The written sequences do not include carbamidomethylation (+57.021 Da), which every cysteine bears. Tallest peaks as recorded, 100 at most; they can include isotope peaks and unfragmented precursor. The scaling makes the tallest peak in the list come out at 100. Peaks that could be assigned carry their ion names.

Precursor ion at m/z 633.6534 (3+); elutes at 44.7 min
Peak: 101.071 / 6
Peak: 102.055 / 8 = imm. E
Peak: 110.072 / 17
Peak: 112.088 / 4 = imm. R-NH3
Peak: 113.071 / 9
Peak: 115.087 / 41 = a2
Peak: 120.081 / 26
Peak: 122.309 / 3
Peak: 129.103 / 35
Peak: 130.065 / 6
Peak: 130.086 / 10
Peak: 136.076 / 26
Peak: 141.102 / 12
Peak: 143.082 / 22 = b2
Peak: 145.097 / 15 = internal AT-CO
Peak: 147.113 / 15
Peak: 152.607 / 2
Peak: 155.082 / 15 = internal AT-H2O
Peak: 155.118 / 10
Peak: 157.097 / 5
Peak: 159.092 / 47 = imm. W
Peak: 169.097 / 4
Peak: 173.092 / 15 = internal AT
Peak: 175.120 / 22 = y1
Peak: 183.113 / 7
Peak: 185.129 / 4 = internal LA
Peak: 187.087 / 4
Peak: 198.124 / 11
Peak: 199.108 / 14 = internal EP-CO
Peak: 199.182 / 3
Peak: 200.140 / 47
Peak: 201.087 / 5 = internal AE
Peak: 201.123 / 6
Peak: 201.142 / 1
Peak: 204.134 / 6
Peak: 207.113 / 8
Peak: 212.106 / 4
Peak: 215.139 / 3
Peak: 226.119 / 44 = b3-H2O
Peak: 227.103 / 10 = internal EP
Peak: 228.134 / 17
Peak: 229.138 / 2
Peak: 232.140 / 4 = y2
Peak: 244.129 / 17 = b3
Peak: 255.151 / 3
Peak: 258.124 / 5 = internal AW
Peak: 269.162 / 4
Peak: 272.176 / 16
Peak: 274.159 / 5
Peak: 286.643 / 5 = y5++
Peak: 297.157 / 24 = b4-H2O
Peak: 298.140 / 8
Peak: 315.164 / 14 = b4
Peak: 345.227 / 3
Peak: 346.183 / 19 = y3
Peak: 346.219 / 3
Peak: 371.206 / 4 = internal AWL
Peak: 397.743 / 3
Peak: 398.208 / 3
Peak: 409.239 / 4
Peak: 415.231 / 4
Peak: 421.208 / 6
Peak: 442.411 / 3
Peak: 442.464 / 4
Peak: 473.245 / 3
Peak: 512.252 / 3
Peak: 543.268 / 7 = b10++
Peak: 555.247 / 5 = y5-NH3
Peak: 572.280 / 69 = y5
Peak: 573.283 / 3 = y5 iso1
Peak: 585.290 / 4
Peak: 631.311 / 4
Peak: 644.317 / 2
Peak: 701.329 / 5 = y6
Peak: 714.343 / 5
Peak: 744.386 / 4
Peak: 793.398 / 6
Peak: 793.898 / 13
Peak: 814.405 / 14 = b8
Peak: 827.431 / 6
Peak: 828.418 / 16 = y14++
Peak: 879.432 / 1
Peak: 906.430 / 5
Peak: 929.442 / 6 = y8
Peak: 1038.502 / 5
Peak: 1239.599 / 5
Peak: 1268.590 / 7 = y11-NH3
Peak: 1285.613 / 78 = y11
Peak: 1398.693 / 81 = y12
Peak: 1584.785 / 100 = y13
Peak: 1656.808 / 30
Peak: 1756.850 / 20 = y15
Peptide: AATAWLAERDIEPENGR - 99%
Chemical formula: C81H127N25O28; Matched intensity: 62%; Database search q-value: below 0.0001; Protein match: DNA repair protein RecN (recN, A0A0B7GVC1); Position in protein: 76-92; Observed mass: 1897.938 Da; Residues the ladder does not order: A7-E8, P13-E14

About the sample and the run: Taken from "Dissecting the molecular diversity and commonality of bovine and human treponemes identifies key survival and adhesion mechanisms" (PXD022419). Experimental condition: material: cell pellet. The proteins had been digested by trypsin. These spectra were measured on Q Exactive.